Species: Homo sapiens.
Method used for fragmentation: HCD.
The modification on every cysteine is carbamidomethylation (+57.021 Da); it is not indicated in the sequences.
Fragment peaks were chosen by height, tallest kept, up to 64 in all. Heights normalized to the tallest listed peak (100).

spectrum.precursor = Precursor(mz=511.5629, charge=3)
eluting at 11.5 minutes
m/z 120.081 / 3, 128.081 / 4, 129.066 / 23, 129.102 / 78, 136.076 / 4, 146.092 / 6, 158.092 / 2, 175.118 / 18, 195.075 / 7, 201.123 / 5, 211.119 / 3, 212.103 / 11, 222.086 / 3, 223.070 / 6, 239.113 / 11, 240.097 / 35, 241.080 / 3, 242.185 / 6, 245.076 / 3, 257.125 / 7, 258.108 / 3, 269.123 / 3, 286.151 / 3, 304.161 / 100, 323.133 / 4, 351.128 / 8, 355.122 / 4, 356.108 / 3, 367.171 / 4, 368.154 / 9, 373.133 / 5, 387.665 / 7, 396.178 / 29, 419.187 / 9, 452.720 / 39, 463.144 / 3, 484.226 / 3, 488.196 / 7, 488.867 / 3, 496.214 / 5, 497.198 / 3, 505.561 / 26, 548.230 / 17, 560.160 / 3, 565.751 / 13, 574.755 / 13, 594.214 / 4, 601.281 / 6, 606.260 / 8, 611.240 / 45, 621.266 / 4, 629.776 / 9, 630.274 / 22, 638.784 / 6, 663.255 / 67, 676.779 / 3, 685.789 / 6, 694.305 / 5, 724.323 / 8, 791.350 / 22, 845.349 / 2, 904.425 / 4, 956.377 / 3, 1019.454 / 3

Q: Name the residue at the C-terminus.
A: R, that is, arginine.

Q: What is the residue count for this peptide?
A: Length: 12 residues.

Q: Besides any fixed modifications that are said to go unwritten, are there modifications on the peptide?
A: No modifications to list.

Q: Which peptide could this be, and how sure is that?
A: QQQEDIKDEDER [very high]

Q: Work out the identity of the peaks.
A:
158.09	y1-NH3
175.12	y1
239.11	b2-H2O
240.10	b2-NH3
242.19	internal-IK
245.08	internal-ED
257.13	b2
258.11	internal-QE
286.15	y2-H2O
304.16	y2
355.12	internal-QED-H2O
367.17	b3-H2O
368.15	b3-NH3
373.13	internal-QED
387.67	y6-NH3^2+
396.18	y6^2+
419.19	y3
452.72	y7^2+
484.23	b8-H2O^2+
488.20	internal-KDED
496.21	b4-H2O
497.20	b4-NH3
505.56	p-H2O^3+
548.23	y4
565.75	y9-H2O^2+
574.76	y9^2+
606.26	b10-H2O^2+
611.24	b5-H2O
629.78	y10-H2O^2+
630.27	y10-NH3^2+
638.78	y10^2+
663.26	y5
694.31	y11-NH3^2+
724.32	b6-H2O
791.35	y6
904.43	y7
1019.45	y8

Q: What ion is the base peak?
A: m/z 304.161 = y2; the last 2 residues (ER), charge 1+.

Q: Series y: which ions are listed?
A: y1, y2, y3, y4, y5, y6, y7, y8, y9 and y10.